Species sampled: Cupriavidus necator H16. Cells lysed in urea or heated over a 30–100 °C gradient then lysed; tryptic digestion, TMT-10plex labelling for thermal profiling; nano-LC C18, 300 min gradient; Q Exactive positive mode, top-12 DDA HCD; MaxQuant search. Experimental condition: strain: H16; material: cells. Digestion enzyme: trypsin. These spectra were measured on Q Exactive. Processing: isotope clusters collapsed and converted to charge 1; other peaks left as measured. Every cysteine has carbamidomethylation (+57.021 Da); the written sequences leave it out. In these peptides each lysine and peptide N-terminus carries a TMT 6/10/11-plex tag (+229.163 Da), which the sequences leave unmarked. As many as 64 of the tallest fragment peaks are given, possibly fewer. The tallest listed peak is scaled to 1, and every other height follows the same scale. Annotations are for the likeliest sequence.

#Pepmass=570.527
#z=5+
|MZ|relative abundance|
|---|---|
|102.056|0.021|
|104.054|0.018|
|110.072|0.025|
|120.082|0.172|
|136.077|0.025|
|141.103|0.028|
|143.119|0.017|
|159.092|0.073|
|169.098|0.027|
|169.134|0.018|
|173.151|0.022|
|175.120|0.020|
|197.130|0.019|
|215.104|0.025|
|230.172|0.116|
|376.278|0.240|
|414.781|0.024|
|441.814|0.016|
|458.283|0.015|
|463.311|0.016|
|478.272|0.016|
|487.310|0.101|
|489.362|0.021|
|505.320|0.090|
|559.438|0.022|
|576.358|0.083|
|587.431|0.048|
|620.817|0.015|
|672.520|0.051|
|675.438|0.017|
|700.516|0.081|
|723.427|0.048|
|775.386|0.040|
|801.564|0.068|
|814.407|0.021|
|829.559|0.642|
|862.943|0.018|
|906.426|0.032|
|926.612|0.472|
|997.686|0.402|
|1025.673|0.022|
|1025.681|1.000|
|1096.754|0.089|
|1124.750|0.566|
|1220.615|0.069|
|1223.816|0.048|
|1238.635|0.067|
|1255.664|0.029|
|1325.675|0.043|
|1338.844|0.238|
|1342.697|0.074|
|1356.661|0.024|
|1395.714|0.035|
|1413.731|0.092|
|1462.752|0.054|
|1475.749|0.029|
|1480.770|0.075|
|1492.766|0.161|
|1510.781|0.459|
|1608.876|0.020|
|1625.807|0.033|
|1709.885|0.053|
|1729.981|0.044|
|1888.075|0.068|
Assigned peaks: none
Best candidate: none found